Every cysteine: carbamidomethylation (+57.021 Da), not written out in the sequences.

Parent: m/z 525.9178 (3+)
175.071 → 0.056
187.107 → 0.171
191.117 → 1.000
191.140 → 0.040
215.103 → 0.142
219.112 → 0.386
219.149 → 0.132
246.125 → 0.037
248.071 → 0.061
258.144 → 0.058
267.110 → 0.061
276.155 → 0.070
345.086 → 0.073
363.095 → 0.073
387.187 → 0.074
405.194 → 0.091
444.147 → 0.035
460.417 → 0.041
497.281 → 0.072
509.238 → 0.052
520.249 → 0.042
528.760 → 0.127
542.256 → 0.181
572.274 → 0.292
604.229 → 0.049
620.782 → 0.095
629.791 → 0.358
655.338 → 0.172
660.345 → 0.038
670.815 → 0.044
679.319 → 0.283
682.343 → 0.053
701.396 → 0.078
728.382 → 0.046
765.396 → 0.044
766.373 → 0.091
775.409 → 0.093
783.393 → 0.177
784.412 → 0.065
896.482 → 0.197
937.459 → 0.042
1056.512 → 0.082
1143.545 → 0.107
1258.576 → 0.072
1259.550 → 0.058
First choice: AFVDSCLQLHEEK (very high, 99%)
Elemental formula: C68H106N18O23S | Calculated monoisotopic mass: 1574.7399 Da | Intensity explained: 83% | Bond coverage: 10 of 12 | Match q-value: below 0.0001
Fragment annotation:
175.071 → 0.056 none
187.107 → 0.171 int(VD-CO)
191.117 → 1.000 a2
191.140 → 0.040 none
215.103 → 0.142 int(VD)
219.112 → 0.386 b2
219.149 → 0.132 none
246.125 → 0.037 none
248.071 → 0.061 int(SC)
258.144 → 0.058 y2-H2O
267.110 → 0.061 int(HE)
276.155 → 0.070 y2
345.086 → 0.073 int(DSC-H2O)
363.095 → 0.073 int(DSC)
387.187 → 0.074 y3-H2O
405.194 → 0.091 y3
444.147 → 0.035 none
460.417 → 0.041 none
497.281 → 0.072 none
509.238 → 0.052 int(LHEE)
520.249 → 0.042 b5
528.760 → 0.127 y8²⁺
542.256 → 0.181 y4
572.274 → 0.292 y9²⁺
604.229 → 0.049 none
620.782 → 0.095 y10-H2O²⁺
629.791 → 0.358 y10²⁺
655.338 → 0.172 y5
660.345 → 0.038 none
670.815 → 0.044 y11-NH3²⁺
679.319 → 0.283 y11²⁺
682.343 → 0.053 none
701.396 → 0.078 none
728.382 → 0.046 none
765.396 → 0.044 y6-H2O
766.373 → 0.091 y6-NH3
775.409 → 0.093 none
783.393 → 0.177 y6
784.412 → 0.065 none
896.482 → 0.197 y7
937.459 → 0.042 none
1056.512 → 0.082 y8
1143.545 → 0.107 y9
1258.576 → 0.072 y10
1259.550 → 0.058 none

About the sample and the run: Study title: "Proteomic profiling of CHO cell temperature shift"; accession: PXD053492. The analysed material came from Cricetulus griseus. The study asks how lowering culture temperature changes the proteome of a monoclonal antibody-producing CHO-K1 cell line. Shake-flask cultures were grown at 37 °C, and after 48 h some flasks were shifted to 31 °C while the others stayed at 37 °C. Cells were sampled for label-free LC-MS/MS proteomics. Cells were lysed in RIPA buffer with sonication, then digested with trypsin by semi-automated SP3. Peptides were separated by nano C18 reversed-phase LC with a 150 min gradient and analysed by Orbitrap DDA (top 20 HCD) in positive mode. Sample details: strain: CHO-K1 (monoclonal antibody producing); material: cells; medium: SFM-II; treatment: temperature shift to 31 °C. Proteolysis was carried out with trypsin. MS/MS on Orbitrap Eclipse, fragmentation by HCD.